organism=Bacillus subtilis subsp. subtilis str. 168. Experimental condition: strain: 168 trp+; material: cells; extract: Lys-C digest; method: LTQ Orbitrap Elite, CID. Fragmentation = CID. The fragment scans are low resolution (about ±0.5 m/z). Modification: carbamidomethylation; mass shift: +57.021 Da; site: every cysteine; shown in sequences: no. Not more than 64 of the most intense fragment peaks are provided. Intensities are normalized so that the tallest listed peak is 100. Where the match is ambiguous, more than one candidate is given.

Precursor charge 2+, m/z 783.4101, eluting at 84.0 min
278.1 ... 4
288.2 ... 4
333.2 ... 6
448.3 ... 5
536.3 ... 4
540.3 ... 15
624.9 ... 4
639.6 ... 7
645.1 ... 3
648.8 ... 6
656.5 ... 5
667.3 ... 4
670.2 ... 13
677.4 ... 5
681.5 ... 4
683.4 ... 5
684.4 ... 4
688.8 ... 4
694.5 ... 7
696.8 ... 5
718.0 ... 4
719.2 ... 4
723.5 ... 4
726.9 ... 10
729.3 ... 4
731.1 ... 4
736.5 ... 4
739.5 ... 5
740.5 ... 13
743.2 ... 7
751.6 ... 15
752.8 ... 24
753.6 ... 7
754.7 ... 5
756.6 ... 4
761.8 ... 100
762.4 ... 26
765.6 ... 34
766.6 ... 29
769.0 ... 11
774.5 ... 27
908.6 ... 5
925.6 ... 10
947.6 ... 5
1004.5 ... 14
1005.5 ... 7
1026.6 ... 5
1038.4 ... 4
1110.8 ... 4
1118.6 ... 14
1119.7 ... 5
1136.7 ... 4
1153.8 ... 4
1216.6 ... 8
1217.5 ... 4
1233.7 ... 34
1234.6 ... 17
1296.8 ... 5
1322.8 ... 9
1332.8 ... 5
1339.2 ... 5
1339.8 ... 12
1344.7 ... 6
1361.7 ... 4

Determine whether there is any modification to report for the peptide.
Yes, modified as follows: carbamylation on K8.

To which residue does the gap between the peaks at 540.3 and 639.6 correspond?
Between the peaks lies a gap of 99.3, matching valine (V), for which the residue mass is 99.1.

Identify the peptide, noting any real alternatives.
1. IIGEDIDK(+43.01)VYTEK [85%]

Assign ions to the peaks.
precursor-H2O(2+) 774.5, y4 540.3, y11 1339.8, y12(2+) 726.9, y7 925.6, y11-NH3 1322.8, y5 639.6, y7-NH3 908.6, b9 1026.6, y9 1153.8, b7 756.6, y9-NH3 1136.7